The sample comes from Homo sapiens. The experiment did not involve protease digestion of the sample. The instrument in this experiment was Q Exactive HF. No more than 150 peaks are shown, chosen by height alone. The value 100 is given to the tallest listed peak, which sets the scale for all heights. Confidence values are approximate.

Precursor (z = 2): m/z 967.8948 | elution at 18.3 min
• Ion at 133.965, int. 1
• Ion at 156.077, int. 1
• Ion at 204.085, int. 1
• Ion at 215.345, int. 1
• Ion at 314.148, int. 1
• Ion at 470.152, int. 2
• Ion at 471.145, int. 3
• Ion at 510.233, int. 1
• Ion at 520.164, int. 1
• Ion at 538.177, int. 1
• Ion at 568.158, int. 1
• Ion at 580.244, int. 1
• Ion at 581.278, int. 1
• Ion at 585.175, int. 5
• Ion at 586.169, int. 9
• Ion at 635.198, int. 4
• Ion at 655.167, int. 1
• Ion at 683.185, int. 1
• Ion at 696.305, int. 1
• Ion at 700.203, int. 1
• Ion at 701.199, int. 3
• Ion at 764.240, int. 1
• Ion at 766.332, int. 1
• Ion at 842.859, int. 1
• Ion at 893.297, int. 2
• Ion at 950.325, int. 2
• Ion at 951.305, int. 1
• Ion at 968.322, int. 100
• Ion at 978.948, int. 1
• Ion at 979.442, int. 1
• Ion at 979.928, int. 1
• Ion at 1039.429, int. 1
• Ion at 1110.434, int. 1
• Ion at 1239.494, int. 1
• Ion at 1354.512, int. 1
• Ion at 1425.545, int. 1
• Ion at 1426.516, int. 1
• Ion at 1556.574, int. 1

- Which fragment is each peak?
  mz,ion
156.08,y1
314.15,y3
510.23,b4
580.24,y5
581.28,b5
696.31,b6
766.33,y7
842.86,y16 2+
1039.43,y10
1110.43,y11
1239.49,y12
1354.51,y13
1425.55,y14
1556.57,y15

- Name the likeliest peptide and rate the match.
  SYKMADEAGSEADHEGTH (near certain)